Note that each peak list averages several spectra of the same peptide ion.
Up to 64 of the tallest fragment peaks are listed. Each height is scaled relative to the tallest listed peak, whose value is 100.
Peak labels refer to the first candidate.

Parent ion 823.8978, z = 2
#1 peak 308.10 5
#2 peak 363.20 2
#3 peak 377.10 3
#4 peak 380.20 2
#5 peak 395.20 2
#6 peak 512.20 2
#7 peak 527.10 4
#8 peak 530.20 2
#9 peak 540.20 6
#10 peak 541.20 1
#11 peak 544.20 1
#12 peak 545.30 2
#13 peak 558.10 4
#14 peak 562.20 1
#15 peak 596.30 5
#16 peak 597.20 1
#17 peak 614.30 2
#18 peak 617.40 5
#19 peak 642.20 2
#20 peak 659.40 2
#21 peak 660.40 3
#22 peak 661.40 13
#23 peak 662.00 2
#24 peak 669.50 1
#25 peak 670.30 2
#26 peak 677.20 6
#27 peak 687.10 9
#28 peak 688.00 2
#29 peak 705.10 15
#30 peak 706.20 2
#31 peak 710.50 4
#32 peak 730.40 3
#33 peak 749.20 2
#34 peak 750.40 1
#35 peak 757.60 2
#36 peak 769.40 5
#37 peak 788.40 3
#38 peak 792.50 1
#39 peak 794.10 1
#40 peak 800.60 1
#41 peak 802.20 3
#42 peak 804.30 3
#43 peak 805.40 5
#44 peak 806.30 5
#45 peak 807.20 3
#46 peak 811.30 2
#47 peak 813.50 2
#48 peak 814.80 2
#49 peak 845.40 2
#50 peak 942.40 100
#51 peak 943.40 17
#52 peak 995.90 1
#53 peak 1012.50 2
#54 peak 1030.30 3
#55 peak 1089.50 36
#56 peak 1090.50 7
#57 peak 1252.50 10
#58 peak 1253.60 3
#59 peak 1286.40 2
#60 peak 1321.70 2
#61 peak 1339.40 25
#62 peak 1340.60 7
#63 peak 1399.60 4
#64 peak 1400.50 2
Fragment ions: 617.40 (y6), 730.40 (y7), 942.40 (y9), 1089.50 (y10), 545.30 (y10++), 1252.50 (y11), 1339.40 (y12), 670.30 (y12++), 308.10 (b2), 558.10 (b4), 705.10 (b5), 802.20 (b6), 1030.30 (b8), 1399.60 (b12), 1321.70 (y12-H2O), 661.40 (y12-H2O++), 377.10 (b3-H2O), 540.20 (b4-H2O), 687.10 (b5-H2O), 677.20 (a5), 814.80 (precursor-H2O++), 541.20 (b4-H2O M+1), 688.00 (b5-H2O M+1), 706.20 (b5 M+1), 943.40 (y9 M+1), 1090.50 (y10 M+1), 1253.60 (y11 M+1), 1340.60 (y12 M+1), 1400.50 (b12 M+1)
Possible sequences:
  FC(cam)SYFPDINAAITK (confidence 99%)
Elemental formula: C76H111N17O22S | Calculated mass: 1645.7810 Da | Explained intensity: 79% | Backbone bonds with an ion: 8 of 13 | Species: Schizosaccharomyces pombe

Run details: The origin of the sample is Schizosaccharomyces pombe. How were the ions fragmented? By CID. MS2 resolution: low (0.5 m/z tolerance).